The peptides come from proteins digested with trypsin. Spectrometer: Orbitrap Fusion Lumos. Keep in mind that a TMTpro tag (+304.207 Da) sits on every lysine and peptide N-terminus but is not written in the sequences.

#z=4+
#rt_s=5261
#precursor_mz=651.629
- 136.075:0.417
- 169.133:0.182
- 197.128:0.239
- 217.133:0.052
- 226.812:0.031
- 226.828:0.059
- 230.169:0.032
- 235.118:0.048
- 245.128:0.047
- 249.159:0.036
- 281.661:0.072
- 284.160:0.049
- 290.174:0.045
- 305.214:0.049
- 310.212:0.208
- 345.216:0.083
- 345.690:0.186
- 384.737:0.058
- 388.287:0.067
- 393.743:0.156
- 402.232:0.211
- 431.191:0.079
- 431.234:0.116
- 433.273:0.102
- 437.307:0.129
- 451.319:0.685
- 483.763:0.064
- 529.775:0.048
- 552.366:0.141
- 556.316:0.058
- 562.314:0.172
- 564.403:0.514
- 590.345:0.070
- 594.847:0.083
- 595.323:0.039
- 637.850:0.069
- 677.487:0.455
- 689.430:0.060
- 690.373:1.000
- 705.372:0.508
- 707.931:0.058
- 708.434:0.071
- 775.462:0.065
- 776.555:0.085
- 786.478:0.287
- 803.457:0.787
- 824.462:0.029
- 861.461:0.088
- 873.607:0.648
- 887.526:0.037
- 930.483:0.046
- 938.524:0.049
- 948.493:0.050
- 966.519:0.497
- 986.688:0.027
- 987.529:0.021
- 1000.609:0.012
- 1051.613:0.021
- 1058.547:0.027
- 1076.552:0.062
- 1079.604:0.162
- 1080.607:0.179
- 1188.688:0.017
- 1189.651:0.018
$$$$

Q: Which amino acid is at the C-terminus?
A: Lysine, K.

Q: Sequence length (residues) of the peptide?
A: The peptide has 19 residues.

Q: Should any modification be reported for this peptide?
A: Modifications to report: none.

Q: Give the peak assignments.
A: {"y1": 451.319, "y2": 552.366, "y3": 689.430, "y3^2": 345.216, "y4": 786.478, "y4^2": 393.743, "y5": 887.526, "y6": 1000.609, "y8": 1188.688, "y8^2": 594.847, "y10^2": 707.931, "b3": 590.345, "b4": 705.372, "b6": 861.461, "b7": 948.493, "b8": 1076.552, "y4-18^2": 384.737, "b7-18": 930.483, "b8-18": 1058.547, "tag ion": 305.214, "y10^2 isotope": 708.434}

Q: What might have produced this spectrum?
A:
1) DGLDVGSQLLLSTLTPHTK	very high
Another precursor seems to contribute: GAEQIYIPVLIK, 3+, precursor 651.41. Ions: b2 433.273, b3 562.314, y2 564.403, y3 677.487, b4 690.373, y4 776.555, b5 803.457, y5 873.607, b6 966.519, y6 986.688, b7 1079.604